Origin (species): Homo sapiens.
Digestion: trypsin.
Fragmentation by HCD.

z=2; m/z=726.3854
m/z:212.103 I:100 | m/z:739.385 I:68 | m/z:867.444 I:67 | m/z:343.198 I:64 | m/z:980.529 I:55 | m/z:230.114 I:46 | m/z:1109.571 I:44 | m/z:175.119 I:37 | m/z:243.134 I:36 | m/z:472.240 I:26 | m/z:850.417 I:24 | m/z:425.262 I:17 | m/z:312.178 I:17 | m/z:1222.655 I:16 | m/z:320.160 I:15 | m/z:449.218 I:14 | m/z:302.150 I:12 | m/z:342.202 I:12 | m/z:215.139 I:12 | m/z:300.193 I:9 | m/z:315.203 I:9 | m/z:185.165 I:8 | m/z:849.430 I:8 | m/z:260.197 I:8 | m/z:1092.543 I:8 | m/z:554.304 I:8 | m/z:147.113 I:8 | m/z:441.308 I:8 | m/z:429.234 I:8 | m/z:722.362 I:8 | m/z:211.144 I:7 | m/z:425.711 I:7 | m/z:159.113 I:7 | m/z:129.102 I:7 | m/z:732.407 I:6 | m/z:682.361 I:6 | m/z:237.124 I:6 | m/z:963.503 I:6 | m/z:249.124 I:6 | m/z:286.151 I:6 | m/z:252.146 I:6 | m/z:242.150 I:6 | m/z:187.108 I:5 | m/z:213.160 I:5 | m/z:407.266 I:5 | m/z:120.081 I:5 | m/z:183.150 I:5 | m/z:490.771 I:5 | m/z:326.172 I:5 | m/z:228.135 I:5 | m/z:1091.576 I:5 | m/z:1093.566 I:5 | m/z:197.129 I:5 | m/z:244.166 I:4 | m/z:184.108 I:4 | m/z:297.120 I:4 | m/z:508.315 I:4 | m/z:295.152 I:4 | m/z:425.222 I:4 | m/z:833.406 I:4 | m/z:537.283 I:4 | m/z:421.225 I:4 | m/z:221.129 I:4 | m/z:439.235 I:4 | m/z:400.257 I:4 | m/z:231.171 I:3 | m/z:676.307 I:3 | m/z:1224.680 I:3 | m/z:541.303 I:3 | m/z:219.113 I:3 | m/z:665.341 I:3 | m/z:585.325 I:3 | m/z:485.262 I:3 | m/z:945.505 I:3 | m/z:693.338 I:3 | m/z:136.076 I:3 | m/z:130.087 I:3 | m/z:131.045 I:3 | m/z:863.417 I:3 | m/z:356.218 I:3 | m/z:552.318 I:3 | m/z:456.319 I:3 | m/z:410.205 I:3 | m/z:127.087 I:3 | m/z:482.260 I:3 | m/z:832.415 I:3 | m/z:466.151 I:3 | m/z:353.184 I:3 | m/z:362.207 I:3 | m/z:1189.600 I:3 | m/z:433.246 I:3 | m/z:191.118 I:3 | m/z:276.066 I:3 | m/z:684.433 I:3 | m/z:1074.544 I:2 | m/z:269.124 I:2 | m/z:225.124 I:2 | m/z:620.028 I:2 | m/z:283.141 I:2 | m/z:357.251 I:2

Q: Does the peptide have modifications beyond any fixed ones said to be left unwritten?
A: Yes (carbamylation on the N-terminus).

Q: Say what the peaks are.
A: 175.119 [y1 +R], 312.178 [y2 +H], 425.262 [y3 +L], 554.304 [y4 +E], 682.361 [y5 +Q], 739.385 [y6 +G], 867.444 [y7 +Q], 980.529 [y8 +I], 490.771 [y8^2], 1109.571 [y9 +E], 1222.655 [y10 +L], 131.045 [b1 +(+43.01)-S], 230.114 [b2 +V], 343.198 [b3 +L], 472.240 [b4 +E], 585.325 [b5 +I], 295.152 [y2-NH3], 537.283 [y4-NH3], 665.341 [y5-NH3], 722.362 [y6-NH3], 849.430 [y7-H2O], 850.417 [y7-NH3], 425.222 [y7-H2O^2], 425.711 [y7-NH3^2], 963.503 [y8-NH3], 1092.543 [y9-NH3], 212.103 [b2-H2O], 315.203 [a3], 185.165 [VL-CO internal], 213.160 [VL internal], 215.139 [LE-CO internal], 225.124 [LE-H2O internal], 242.150 [IQ internal], 243.134 [LE internal], 342.202 [VLE internal], 356.218 [LEI internal]

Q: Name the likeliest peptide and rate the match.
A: (+43.01)-SVLEIQGQELHR
How sure: very high, 99%

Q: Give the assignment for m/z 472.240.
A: m/z 472.240 is identified as b4, representing the first 4 residues (SVLE), charge 1+.